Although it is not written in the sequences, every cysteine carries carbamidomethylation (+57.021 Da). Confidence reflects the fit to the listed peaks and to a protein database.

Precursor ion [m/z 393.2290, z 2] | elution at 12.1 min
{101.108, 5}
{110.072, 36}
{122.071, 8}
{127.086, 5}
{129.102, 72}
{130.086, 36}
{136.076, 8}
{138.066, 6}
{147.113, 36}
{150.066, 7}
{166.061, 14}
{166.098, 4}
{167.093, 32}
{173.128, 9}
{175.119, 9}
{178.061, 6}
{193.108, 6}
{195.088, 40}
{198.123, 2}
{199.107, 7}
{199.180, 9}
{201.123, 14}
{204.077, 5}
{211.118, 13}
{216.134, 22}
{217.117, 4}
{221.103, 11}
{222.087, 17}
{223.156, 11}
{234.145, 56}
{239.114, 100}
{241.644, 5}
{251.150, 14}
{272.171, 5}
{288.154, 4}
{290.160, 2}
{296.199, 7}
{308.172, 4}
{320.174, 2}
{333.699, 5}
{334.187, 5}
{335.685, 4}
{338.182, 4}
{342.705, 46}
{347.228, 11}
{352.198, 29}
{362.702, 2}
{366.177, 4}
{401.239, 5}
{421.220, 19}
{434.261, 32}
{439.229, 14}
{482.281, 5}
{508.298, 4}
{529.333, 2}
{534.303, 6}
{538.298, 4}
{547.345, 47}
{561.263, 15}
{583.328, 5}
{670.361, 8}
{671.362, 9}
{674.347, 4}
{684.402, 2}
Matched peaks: y1 = 147.11 | y2 = 234.15 | y3 = 347.23 | y4 = 434.26 | y5 = 547.35 | y6 = 684.40 | y6(2+) = 342.71 | b2 = 239.11 | b3 = 352.20 | b4 = 439.23 | b6(2+) = 320.17 | y1-18 = 129.10 | y1-17 = 130.09 | y2-18 = 216.13 | y2-17 = 217.12 | y5-18 = 529.33 | y6-18(2+) = 333.70 | b2-18 = 221.10 | b3-18 = 334.19 | b4-18 = 421.22 | b5-18 = 534.30 | a2 = 211.12 | internal IS-28 = 173.13 | internal IS = 201.12 | internal HI-28 = 223.16 | internal HI = 251.15 | internal SIS = 288.15 | internal HIS = 338.18 | internal ISIS = 401.24 | imm(K) = 101.11 | imm(H) = 110.07
Candidate sequences:
1. THISISK (confidence 0.99)
Modified residues: none; Molecular formula: C34H60N10O11; Calculated mass: 784.4443 Da; Error: -1.1 ppm; Matched intensity: 71%; Bonds covered: 6 of 6; Neutral mass: 784.443 Da; Residues the ladder does not order: none

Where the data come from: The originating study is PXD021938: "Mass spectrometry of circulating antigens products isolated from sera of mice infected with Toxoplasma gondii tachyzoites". Sample conditions: organism: Mus musculus infected with Toxoplasma gondii; material: serum; treatment: infection with T. gondii RH tachyzoites; time: 60 h post-infection; extract: immunoprecipitation with anti-ESA mouse serum, SDS-PAGE. The digestion used trypsin. The instrument was Q Exactive HF.